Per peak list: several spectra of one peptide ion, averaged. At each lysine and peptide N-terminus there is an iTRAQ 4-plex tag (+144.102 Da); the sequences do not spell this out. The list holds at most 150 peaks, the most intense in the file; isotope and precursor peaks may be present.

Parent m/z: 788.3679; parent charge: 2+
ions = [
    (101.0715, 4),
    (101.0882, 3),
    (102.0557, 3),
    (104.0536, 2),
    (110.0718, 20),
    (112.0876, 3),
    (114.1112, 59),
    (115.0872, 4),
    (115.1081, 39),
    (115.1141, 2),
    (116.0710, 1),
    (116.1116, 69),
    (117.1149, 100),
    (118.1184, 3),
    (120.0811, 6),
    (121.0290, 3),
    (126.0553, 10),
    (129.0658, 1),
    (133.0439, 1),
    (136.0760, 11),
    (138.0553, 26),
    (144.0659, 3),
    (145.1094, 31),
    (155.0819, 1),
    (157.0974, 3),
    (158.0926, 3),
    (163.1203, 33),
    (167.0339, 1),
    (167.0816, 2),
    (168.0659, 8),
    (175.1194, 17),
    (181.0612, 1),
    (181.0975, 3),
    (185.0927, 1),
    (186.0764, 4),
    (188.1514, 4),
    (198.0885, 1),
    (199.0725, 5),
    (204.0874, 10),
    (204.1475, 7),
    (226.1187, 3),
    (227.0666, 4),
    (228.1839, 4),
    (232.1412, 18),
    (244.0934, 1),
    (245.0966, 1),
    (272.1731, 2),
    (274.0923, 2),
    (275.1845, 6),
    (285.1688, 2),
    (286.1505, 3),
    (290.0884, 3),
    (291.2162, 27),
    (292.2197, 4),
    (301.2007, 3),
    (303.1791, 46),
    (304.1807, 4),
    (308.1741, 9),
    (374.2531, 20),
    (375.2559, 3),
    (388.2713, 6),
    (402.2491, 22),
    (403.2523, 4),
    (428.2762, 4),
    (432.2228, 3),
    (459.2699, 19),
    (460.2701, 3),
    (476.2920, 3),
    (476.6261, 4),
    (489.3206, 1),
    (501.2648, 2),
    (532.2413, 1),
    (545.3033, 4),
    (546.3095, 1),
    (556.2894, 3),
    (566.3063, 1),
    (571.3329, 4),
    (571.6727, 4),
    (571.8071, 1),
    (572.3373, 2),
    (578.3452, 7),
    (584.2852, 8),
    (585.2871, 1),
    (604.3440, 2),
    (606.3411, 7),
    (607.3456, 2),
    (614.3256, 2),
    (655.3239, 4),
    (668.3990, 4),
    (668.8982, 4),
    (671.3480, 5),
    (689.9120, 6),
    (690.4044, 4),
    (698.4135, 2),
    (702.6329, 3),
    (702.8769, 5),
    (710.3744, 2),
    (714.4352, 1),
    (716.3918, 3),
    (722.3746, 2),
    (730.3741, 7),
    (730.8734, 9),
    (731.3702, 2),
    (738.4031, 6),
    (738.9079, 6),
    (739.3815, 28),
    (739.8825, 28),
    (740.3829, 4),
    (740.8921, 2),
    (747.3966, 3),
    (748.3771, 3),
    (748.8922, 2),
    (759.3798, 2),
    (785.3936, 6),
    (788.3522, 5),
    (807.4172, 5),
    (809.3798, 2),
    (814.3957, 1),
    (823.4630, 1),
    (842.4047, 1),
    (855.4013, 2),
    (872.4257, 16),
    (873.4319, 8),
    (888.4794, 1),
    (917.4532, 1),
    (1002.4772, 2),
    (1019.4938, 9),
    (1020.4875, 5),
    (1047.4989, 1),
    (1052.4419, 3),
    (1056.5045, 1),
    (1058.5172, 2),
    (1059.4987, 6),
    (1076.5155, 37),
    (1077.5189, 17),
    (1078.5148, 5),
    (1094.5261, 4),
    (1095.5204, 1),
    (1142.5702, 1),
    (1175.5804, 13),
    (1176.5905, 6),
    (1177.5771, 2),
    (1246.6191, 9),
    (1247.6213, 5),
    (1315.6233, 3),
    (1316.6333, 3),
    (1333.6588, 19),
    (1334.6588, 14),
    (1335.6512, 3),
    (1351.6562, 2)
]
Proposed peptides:
* SAVGFSNGS[+79.9663]LEQR [99%]
PTMs: phosphorylation on S9 | Formula: C60[13C]3H103N19[15N]O25P | Intensity explained: 63% | Species: Mus musculus | Residues whose order the peaks leave open: S6-N7, G8-S9, E11-Q12
Fragment matches: 101.0715 is immonium Q; 102.0557 is immonium E; 112.0876 is immonium R-NH3; 114.1112 is tag reporter; 115.1081 is tag reporter; 115.1141 is tag reporter; 116.1116 is tag reporter; 117.1149 is tag reporter; 118.1184 is tag reporter isotope; 120.0811 is immonium F; 145.1094 is tag ion; 157.0974 is int(VG); 158.0926 is y1-NH3; 175.1194 is y1; 204.1475 is a1; 232.1412 is b1; 275.1845 is a2; 285.1688 is b2-H2O; 286.1505 is y2-NH3; 303.1791 is b2; 304.1807 is b2 isotope; 374.2531 is a3; 375.2559 is a3 isotope; 402.2491 is b3; 403.2523 is b3 isotope; 432.2228 is y3; 459.2699 is b4; 460.2701 is b4 isotope; 545.3033 is y4; 546.3095 is y4 isotope; 578.3452 is a5; 606.3411 is b5; 607.3456 is b5 isotope; 614.3256 is y5-H3PO4; 671.3480 is y6-H3PO4; 739.3815 is precursor-H3PO4++; 739.8825 is precursor-H3PO4++ isotope; 740.3829 is precursor-H3PO4++ 2nd isotope; 740.8921 is precursor-H3PO4++ 3rd isotope; 785.3936 is y7-H3PO4; 807.4172 is b7; 872.4257 is y8-H3PO4; 873.4319 is y8-H3PO4 isotope; 1019.4938 is y9-H3PO4; 1020.4875 is y9-H3PO4 isotope; 1076.5155 is y10-H3PO4; 1077.5189 is y10-H3PO4 isotope; 1078.5148 is y10-H3PO4 2nd isotope; 1175.5804 is b11-H3PO4; 1176.5905 is b11-H3PO4 isotope; 1177.5771 is b11-H3PO4 2nd isotope; 1246.6191 is y12-H3PO4; 1247.6213 is y12-H3PO4 isotope

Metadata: The origin of the sample is Mus musculus. The data were collected using HCD fragmentation.